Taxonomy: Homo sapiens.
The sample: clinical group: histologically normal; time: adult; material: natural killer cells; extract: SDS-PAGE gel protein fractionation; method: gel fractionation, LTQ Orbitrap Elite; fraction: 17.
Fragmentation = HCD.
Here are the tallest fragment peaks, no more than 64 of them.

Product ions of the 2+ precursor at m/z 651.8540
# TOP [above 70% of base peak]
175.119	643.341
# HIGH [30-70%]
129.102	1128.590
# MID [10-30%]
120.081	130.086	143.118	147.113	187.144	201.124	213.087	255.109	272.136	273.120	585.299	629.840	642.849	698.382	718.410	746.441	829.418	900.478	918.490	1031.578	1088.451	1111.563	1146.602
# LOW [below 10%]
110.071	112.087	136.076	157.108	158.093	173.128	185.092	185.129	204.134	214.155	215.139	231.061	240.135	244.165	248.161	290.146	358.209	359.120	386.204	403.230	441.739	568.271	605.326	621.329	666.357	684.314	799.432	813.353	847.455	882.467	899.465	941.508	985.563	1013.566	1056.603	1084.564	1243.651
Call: RDLAEITTLDR
Reliability: 99%
Other contenders: none close
Calculated monoisotopic mass: 1301.6939 Da | Explained intensity: 64% | Bond coverage: 10 of 10 | From protein: Endoplasmic reticulum resident protein 44 (ERP44, Q9BS26) | Position in protein: 148-158 | Measured neutral mass: 1301.693 Da
Assignments: 175.119 y1; 290.146 y2; 403.230 y3; 605.326 y5; 718.410 y6; 847.455 y7; 918.490 y8; 1031.578 y9; 1146.602 y10; 272.136 b2; 585.299 b5; 698.382 b6; 799.432 b7; 900.478 b8; 1013.566 b9; 1128.590 b10; 157.108 y1-H2O; 158.093 y1-NH3; 273.120 y2-NH3; 386.204 y3-NH3; 255.109 b2-NH3; 568.271 b5-NH3; 882.467 b8-H2O; 441.739 b8-H2O++; 1111.563 b10-NH3; 985.563 a9; 642.849 p-H2O++; 643.341 p-NH3++; 185.129 LA internal; 187.144 IT-CO internal; 215.139 IT internal; 112.087 immonium R-NH3